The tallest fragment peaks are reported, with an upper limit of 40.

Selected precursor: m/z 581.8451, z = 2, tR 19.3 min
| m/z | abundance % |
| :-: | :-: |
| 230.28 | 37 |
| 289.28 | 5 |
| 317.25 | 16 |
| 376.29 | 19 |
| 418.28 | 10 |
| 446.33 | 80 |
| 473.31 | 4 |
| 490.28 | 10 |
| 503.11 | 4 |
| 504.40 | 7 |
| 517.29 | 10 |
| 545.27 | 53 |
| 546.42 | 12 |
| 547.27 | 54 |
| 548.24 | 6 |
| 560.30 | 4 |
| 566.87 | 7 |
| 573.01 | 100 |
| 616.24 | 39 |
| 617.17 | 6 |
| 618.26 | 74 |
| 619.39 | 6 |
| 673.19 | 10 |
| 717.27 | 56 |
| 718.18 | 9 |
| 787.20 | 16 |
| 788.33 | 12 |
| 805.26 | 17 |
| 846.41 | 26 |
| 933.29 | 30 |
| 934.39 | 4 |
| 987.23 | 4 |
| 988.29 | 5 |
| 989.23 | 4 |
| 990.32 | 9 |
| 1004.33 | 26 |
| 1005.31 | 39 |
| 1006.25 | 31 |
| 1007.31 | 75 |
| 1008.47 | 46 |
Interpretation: [+229.1629]-SEVAGNK[+229.1629], probability 99%
Bonds covered: 6 of 6
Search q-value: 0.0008
Source protein: A-kinase anchor protein SPHKAP (Sphkap, Q6NSW3)
Position in protein: 308-314
Stretches of unproven order: none
Peak assignments:
a1: 289.28
b1: 317.25
y1: 376.29
a2: 418.28
b2: 446.33
y2-NH3: 473.31
y2: 490.28
a3: 517.29
b3: 545.27
b3 13C: 546.42
y3: 547.27
y3 13C: 548.24
precursor-H2O^2: 573.01
b4: 616.24
b4 13C: 617.17
y4: 618.26
y4 13C: 619.39
b5: 673.19
y5: 717.27
y5 13C: 718.18
b6: 787.20
y6: 846.41

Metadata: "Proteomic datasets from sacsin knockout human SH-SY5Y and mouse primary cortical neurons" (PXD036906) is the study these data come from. The sample was obtained from Mus musculus. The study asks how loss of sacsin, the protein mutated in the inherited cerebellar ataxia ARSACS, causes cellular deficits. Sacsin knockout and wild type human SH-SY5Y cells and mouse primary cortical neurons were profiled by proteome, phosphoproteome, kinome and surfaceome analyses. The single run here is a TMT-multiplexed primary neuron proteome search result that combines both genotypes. For digestion, trypsin was used. Fragment ions were generated by CID. The fragment scans are low resolution (about ±0.5 m/z).